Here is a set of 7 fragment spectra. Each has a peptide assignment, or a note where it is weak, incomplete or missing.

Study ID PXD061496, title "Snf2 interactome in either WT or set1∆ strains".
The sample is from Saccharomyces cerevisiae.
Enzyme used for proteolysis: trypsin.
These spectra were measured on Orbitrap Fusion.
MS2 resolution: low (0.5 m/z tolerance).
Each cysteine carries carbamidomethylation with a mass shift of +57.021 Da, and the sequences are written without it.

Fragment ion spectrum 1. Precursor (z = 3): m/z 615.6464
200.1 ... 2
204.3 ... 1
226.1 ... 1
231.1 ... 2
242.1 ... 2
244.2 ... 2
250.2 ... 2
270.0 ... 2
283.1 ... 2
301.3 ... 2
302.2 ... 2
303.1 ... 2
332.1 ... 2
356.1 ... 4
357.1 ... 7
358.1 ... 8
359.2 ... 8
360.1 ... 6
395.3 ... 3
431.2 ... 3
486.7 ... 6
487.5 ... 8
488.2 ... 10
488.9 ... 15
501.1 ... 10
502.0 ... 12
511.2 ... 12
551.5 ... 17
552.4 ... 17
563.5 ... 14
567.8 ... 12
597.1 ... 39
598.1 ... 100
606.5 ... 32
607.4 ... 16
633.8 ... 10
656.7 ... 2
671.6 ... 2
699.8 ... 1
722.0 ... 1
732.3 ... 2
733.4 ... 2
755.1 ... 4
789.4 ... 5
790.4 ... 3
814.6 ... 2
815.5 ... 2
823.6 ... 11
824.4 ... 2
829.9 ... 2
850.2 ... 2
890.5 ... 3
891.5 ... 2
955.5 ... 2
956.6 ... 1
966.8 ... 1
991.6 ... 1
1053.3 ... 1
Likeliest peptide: AKHAQGNFTTGIDGDKGK (fairly high)
Calculated monoisotopic mass: 1843.9177 Da
Bond coverage: 6 of 17
Peak assignments:
332.1  y3+
395.3  y8++
671.6  b13++
755.1  y15++
789.4  y8+
790.4  y8+ iso1
823.6  y16++
890.5  y9+
955.5  b9+
956.6  b9+ iso1

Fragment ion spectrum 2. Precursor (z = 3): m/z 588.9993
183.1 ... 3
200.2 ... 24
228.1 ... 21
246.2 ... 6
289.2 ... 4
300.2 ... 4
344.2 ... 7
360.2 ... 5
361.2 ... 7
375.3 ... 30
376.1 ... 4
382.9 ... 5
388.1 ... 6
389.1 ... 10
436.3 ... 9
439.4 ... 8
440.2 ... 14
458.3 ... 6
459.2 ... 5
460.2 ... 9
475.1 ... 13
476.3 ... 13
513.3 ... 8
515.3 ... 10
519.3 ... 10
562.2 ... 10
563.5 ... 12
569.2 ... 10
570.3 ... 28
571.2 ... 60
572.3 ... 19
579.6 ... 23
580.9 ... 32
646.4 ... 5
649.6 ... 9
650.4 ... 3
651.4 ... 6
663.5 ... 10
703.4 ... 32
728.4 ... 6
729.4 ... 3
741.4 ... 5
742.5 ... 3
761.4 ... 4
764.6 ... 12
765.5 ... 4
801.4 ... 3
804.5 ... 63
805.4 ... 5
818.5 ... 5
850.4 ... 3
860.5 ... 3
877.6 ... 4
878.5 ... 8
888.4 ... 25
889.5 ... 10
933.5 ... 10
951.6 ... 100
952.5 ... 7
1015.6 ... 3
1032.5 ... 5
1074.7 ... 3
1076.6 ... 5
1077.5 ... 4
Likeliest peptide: KVVIPNLLCYYNLR (high)
Calculated monoisotopic mass: 1763.9756 Da
Bond coverage: 6 of 13
Peak assignments:
200.2  a2+
228.1  b2+
382.9  b7++
439.4  b8++
440.2  b4+
519.3  b9++ or b5-H2O+
651.4  b6+
663.5  y10++
728.4  y5+
729.4  y5+ iso1
764.6  b7+
765.5  b7+ iso1
877.6  b8+
888.4  y6+
889.5  y6+ iso1

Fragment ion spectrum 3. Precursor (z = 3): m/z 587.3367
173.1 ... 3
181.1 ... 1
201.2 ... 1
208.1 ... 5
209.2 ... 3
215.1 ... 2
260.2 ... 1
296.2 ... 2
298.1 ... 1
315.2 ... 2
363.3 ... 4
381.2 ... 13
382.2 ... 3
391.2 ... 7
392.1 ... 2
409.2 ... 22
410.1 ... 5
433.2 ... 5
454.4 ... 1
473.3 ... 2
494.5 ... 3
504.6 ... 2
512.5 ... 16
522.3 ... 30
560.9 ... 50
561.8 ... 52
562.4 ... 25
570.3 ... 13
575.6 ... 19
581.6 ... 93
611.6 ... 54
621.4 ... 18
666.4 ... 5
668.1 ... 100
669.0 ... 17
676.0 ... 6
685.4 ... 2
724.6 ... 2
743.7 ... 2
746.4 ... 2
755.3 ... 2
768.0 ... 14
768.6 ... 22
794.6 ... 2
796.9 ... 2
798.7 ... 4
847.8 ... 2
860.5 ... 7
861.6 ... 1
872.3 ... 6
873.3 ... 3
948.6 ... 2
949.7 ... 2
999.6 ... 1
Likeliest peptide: QPSILVGGTLKDYQIK (high)
Calculated monoisotopic mass: 1758.9880 Da
Bond coverage: 7 of 15
Peak assignments:
208.1  b2-H2O+
409.2  b4-NH3+
410.1  b4-NH3+ iso1
512.5  y14+++
522.3  b5-NH3+
561.8  y10++
581.6  precursor-H2O+++
611.6  y11++
621.4  b6-NH3+
666.4  y5+
668.1  y12++
724.6  y13++
768.0  y14++
794.6  y6+
948.6  b10-H2O+

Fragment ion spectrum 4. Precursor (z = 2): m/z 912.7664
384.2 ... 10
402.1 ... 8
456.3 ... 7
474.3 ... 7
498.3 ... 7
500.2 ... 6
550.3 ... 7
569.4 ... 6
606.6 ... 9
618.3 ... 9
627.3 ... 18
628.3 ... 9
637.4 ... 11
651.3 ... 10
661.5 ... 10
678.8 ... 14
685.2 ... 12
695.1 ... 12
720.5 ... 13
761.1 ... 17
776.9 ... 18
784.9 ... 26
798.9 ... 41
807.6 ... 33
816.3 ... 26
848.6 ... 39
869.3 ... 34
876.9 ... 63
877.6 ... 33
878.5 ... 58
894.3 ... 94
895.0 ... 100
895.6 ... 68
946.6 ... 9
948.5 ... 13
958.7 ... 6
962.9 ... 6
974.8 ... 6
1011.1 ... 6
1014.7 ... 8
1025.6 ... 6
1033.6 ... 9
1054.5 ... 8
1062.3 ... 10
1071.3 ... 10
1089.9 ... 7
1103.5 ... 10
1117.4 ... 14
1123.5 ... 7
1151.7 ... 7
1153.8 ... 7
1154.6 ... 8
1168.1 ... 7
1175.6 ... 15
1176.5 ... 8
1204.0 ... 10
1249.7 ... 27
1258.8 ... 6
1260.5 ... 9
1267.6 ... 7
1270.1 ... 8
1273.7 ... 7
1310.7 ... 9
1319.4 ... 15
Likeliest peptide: unassigned

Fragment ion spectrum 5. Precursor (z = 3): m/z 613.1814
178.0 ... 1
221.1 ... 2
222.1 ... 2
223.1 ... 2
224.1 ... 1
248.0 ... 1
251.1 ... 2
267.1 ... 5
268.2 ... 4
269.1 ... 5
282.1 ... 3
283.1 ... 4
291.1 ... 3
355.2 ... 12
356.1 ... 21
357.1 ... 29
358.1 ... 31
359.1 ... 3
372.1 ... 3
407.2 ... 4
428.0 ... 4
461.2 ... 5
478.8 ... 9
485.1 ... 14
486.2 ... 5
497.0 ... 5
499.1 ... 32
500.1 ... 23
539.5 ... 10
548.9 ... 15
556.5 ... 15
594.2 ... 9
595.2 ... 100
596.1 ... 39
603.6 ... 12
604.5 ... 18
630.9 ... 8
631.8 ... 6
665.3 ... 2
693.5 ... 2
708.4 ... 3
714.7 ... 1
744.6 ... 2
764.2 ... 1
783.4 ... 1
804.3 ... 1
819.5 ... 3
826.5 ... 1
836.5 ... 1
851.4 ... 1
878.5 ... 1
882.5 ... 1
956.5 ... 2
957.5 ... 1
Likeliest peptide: not identified

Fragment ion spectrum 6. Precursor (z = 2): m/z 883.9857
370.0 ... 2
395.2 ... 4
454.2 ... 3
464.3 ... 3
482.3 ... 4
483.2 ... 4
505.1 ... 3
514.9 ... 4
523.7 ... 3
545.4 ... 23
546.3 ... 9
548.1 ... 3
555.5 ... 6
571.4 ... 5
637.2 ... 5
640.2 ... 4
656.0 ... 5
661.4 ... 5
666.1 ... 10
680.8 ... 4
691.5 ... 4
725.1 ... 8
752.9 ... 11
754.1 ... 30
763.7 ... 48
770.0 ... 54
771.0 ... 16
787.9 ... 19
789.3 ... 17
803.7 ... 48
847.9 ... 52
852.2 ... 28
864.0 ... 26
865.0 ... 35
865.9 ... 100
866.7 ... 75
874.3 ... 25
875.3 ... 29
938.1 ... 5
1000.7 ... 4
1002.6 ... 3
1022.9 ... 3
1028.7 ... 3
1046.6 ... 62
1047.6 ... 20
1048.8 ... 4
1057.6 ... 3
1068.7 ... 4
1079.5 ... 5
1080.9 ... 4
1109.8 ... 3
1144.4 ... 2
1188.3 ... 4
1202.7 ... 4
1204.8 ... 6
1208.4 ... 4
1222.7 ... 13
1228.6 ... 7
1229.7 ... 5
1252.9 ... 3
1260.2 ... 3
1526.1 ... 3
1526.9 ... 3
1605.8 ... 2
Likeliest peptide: no confident match

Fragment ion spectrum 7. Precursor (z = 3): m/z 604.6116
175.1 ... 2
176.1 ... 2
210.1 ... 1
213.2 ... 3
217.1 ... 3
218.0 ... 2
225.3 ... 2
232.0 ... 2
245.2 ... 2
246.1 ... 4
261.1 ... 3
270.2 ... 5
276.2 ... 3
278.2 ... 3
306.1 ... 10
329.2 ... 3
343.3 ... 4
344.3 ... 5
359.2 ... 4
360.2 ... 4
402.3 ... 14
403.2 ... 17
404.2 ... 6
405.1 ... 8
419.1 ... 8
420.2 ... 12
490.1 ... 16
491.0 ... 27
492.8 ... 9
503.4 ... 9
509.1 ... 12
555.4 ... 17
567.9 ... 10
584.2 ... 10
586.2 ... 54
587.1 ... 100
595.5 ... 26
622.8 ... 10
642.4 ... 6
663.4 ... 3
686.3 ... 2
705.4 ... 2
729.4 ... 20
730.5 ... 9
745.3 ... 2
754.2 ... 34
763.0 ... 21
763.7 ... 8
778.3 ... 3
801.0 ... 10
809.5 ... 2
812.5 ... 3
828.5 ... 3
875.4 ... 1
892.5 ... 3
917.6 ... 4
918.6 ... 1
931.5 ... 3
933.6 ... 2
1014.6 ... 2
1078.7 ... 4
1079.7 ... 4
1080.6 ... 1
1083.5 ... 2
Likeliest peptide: not identified